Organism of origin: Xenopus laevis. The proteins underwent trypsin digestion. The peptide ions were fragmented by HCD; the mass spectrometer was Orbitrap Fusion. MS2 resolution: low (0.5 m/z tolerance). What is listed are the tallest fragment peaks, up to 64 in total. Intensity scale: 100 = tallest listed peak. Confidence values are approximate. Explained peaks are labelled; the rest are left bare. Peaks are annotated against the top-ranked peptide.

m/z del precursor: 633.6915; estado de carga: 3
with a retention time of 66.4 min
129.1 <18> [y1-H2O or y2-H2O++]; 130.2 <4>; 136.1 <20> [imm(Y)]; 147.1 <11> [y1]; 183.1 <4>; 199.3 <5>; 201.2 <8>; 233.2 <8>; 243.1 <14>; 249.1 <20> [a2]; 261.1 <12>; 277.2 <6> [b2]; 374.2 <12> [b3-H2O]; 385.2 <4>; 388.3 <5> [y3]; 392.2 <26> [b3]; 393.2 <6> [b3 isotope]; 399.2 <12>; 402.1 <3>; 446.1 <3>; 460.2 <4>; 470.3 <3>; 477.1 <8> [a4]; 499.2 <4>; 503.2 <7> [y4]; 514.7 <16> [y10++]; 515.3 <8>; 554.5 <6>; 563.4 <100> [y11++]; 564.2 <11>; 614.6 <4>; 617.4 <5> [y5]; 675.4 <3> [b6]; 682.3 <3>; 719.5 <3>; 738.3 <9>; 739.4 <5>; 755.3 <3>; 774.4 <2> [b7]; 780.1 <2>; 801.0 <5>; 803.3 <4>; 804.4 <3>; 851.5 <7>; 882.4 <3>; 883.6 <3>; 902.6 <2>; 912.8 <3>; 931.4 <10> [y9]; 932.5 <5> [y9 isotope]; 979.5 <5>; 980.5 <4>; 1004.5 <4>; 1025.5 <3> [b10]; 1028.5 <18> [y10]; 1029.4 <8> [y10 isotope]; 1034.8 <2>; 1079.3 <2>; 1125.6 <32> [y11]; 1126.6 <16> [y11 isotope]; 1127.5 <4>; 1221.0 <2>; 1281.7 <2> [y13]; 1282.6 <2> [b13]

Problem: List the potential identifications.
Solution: LYDILGVPPGASVNDLKK (0.99)

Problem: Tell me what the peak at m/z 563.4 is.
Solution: It is y11++ at m/z 563.4: the last 11 residues (PPGASVNDLKK), charge 2+.

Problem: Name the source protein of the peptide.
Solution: DnaJ homolog subfamily A member 2 (dnaja2.L, Q7ZWL4), residues 9 to 26.

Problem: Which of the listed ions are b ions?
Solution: b2, b3, b6, b7, b10 and b13.